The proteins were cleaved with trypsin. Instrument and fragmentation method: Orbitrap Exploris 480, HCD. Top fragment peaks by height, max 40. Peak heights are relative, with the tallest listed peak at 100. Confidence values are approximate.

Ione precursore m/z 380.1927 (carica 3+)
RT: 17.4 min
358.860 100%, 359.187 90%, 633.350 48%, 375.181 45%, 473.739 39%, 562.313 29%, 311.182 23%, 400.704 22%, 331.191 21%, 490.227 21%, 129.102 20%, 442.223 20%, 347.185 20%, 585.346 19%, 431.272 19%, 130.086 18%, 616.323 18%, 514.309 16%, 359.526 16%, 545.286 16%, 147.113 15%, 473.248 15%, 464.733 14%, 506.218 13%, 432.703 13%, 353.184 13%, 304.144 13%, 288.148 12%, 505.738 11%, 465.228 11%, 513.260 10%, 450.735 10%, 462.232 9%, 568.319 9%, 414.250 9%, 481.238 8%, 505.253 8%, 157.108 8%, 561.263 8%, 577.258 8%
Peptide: RMAM[+15.9949]AMRQK
How sure: 50%
Other candidates: RM[+15.9949]AMAMRQK, 50%
These differ only in where the modification sits.
Neutral mass: 1137.556 Da
Annotated peaks under the best match:
358.860,p-CH4SO+++
359.187,b3
633.350,y5
562.313,y4
331.191,a3
129.102,y1-H2O
442.223,b4-CH4SO
431.272,y3
130.086,y1-NH3
616.323,y5-NH3
545.286,y4-NH3
147.113,y1
506.218,b4
432.703,b7++
288.148,b2
513.260,b5-CH4SO
414.250,y3-NH3
577.258,b5